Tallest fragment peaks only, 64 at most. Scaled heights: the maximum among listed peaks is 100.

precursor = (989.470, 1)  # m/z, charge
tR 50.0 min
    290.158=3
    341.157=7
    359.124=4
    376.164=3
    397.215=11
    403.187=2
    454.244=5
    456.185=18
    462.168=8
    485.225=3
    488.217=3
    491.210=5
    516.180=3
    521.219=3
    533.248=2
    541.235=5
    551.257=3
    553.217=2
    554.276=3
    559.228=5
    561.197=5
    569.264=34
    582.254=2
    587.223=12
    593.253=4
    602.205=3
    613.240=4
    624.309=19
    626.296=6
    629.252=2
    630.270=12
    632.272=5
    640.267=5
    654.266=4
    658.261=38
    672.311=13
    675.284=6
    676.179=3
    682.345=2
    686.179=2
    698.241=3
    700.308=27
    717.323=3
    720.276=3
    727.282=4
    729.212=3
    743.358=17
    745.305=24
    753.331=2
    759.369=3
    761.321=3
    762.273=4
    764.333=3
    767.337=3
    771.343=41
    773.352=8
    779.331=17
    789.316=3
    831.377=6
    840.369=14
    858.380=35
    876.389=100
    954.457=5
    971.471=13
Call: IPWGDMASL - almost certain, 99%
PTMs: none; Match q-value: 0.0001; Source protein: Vacuolar protein sorting-associated protein 29 (VPS29, Q9UBQ0); Position in protein: 91-99; Protein's organism: Homo sapiens; Precursor neutral mass: 988.463 Da
Explained peaks: internal-PWG (341.157), b3 (397.215), y4-H2O (403.187), b4 (454.244), internal-PWGD (456.185), b5-H2O (551.257), b5 (569.264), internal-PWGDM (587.223), y6 (593.253), internal-PWGDMA (658.261), a6 (672.311), b6 (700.308), a7 (743.358), b7-H2O (753.331), y7-H2O (761.321), b7 (771.343), y7 (779.331), b8-H2O (840.369), b8 (858.380), y8 (876.389), p-H2O (971.471)

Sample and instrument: The origin of the sample is Homo sapiens. Recorded for this sample: material: pleural effusion cells; clinical group: epithelioid malignant pleural mesothelioma; extract: HLA class I peptides (W6/32 immunoprecipitation). The samples were not digested with a protease. Acquired on Bruker Daltonics timsTOF series.